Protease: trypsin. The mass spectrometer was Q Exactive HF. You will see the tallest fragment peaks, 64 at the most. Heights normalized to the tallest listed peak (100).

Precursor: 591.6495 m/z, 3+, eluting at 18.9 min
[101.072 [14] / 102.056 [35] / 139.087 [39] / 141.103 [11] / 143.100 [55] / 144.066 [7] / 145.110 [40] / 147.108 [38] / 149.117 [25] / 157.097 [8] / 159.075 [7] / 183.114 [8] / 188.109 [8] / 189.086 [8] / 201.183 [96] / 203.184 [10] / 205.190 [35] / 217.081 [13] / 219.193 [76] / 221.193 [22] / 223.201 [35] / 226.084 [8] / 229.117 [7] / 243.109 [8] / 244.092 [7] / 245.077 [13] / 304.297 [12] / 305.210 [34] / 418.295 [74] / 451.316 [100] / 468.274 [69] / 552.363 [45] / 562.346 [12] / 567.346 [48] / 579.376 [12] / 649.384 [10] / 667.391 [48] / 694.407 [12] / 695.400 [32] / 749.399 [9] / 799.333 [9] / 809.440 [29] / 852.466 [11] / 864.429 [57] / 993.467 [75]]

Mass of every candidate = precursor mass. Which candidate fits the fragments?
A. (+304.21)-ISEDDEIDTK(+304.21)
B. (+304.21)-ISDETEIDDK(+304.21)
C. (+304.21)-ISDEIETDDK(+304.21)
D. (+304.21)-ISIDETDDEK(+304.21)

It's A: (+304.21)-ISEDDEIDTK(+304.21).

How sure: firm, 99%
Fragment assignments:
ion	m/z
imm E	102.056
cleaved tag	305.210
b1	418.295
y1	451.316
y2	552.363
y3-H2O	649.384
y3	667.391
b4	749.399
b5	864.429
b6	993.467